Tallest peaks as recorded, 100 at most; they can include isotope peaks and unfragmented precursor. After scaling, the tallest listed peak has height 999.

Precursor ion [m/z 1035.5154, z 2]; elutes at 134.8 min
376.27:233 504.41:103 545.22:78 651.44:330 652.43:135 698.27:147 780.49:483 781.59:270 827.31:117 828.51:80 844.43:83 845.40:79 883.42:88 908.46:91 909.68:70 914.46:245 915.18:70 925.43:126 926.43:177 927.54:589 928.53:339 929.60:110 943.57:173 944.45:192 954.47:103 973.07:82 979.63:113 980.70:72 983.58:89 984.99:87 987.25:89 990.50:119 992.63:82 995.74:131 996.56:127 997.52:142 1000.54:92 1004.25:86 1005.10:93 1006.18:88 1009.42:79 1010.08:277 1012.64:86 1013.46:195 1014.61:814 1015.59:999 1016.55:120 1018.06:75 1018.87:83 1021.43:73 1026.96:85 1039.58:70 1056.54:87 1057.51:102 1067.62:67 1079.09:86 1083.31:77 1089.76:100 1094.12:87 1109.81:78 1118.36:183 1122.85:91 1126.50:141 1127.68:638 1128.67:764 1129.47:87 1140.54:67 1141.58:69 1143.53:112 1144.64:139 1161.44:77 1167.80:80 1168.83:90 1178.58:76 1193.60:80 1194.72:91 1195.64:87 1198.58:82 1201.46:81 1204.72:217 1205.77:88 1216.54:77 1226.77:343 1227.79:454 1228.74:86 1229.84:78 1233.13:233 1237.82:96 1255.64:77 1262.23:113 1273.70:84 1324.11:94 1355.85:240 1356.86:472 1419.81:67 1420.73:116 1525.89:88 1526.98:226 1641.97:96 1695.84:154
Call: NEGEDGLEVLSFEFQK[TMT6plex] (99%)
Elemental formula: C89[13C]4H141N20[15N]O32 | Matched intensity: 39% | Bond coverage: 10 of 15 | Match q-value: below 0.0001 | Protein: Endoplasmic reticulum transmembrane helix translocase (ATP13A1, Q9HD20) | Protein positions: 161-176 | Taxon: Homo sapiens | Stretches of unproven order: N1-D5, G6-L7
Ions assigned:
| m/z | ion |
|---|---|
| 376.27 | y1 |
| 504.41 | y2 |
| 651.44 | y3 |
| 780.49 | y4 |
| 927.54 | y5 |
| 1014.61 | y6 |
| 1127.68 | y7 |
| 1226.77 | y8 |
| 1355.85 | y9 |
| 1525.89 | y11 |
| 545.22 | b5 |
| 844.43 | b8 |
| 943.57 | b9 |
| 1056.54 | b10 |
| 1143.53 | b11 |
| 1419.81 | b13 |
| 997.52 | y6-NH3 |
| 1109.81 | y7-H2O |
| 698.27 | b7-NH3 |
| 827.31 | b8-NH3 |
| 925.43 | b9-H2O |
| 926.43 | b9-NH3 |
| 1039.58 | b10-NH3 |
| 1126.50 | b11-NH3 |
| 1273.70 | b12-NH3 |
| 652.43 | y3 13C |
| 781.59 | y4 13C |
| 928.53 | y5 13C |

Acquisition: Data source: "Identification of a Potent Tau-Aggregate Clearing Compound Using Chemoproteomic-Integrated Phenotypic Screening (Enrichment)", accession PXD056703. Sample organism: Homo sapiens. Recorded for this sample: strain: SH-SY5Y; material: cell lysate; extract: streptavidin enrichment of probe-labelled proteins. The peptides result from digestion with trypsin. Fragment spectra were generated by CID and measured on Orbitrap Fusion Lumos. Fragments were measured at unit resolution, so match them within 0.5 m/z.